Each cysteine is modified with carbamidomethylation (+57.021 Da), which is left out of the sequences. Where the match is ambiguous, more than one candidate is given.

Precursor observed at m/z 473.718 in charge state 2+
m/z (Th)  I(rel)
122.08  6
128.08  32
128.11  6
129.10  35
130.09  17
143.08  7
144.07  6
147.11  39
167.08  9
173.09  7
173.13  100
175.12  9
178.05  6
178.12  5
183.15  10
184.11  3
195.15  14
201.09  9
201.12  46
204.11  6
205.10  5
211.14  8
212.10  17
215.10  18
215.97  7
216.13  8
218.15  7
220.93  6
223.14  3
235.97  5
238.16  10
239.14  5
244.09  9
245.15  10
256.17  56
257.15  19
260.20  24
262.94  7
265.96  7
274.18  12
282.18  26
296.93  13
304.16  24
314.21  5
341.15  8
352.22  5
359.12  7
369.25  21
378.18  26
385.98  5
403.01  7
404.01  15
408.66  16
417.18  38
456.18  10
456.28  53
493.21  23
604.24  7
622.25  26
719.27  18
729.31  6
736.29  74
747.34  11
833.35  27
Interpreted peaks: 147.11 y(1) | 218.15 y(2) | 378.18 y(3) | 493.21 y(4) | 622.25 y(5) | 736.29 y(6) | 833.35 y(7) | 417.18 y(7)++ | 211.14 b(2) | 129.10 y(1)-H2O | 130.09 y(1)-NH3 | 201.12 y(2)-NH3 | 604.24 y(5)-H2O | 719.27 y(6)-NH3 | 408.66 y(7)-NH3++ | 183.15 a(2) | 341.15 int(PNE) | 359.12 int(NED) | 456.18 int(PNED)
Top hit: LPNEDCAK, 0.99
Molecular formula: C38H63N11O15S
Monoisotopic mass: 945.4226 Da
Backbone bonds with an ion: 7 of 7
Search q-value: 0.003
Observed mass: 945.421 Da
Cleavage: one end was not made by the enzyme

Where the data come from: The material is from Mus musculus. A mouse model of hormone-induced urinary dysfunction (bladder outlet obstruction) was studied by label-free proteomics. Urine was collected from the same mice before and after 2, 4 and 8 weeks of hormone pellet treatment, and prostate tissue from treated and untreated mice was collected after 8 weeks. The peptides result from digestion with trypsin. MS/MS on Q Exactive, fragmentation by HCD.